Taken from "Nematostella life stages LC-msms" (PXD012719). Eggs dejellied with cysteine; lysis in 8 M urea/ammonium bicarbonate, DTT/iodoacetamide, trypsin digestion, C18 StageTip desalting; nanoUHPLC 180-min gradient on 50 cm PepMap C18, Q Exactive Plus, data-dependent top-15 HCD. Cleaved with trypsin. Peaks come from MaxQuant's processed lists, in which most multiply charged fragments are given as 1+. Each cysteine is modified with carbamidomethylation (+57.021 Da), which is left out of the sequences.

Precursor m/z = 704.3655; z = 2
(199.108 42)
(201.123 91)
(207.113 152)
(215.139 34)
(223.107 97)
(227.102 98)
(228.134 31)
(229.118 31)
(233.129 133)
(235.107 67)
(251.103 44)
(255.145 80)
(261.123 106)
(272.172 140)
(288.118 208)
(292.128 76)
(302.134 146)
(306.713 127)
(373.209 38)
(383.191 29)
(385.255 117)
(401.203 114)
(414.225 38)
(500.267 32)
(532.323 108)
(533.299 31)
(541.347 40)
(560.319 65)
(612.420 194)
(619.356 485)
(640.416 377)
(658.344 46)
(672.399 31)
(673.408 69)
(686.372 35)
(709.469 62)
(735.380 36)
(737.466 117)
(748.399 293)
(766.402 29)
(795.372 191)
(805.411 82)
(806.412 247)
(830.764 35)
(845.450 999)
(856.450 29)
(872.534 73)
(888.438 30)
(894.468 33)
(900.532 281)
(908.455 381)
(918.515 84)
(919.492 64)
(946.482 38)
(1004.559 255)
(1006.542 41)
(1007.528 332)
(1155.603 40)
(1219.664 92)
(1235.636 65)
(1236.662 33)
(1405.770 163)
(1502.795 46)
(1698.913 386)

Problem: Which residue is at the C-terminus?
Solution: Lysine (K).

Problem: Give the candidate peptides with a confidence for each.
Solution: TADLVLMMLDASK [high, 99%]

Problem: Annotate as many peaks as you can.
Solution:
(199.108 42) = n/a
(201.123 91) = n/a
(207.113 152) = n/a
(215.139 34) = n/a
(223.107 97) = n/a
(227.102 98) = n/a
(228.134 31) = n/a
(229.118 31) = n/a
(233.129 133) = n/a
(235.107 67) = n/a
(251.103 44) = n/a
(255.145 80) = n/a
(261.123 106) = n/a
(272.172 140) = n/a
(288.118 208) = b(3)
(292.128 76) = n/a
(302.134 146) = n/a
(306.713 127) = n/a
(373.209 38) = a(4)
(383.191 29) = b(4)-H2O
(385.255 117) = n/a
(401.203 114) = b(4)
(414.225 38) = n/a
(500.267 32) = b(5)
(532.323 108) = n/a
(533.299 31) = y(5)
(541.347 40) = n/a
(560.319 65) = n/a
(612.420 194) = n/a
(619.356 485) = n/a
(640.416 377) = n/a
(658.344 46) = n/a
(672.399 31) = n/a
(673.408 69) = n/a
(686.372 35) = n/a
(709.469 62) = n/a
(735.380 36) = n/a
(737.466 117) = n/a
(748.399 293) = n/a
(766.402 29) = n/a
(795.372 191) = y(7)
(805.411 82) = n/a
(806.412 247) = n/a
(830.764 35) = n/a
(845.450 999) = n/a
(856.450 29) = n/a
(872.534 73) = n/a
(888.438 30) = n/a
(894.468 33) = n/a
(900.532 281) = n/a
(908.455 381) = y(8)
(918.515 84) = n/a
(919.492 64) = n/a
(946.482 38) = n/a
(1004.559 255) = n/a
(1006.542 41) = n/a
(1007.528 332) = y(9)
(1155.603 40) = n/a
(1219.664 92) = n/a
(1235.636 65) = y(11)
(1236.662 33) = n/a
(1405.770 163) = n/a
(1502.795 46) = n/a
(1698.913 386) = n/a

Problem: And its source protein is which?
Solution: Developmentally-regulated GTP-binding protein 2 (NEMVEDRAFT_v1g179334, A7RLD7), residues 140 to 152.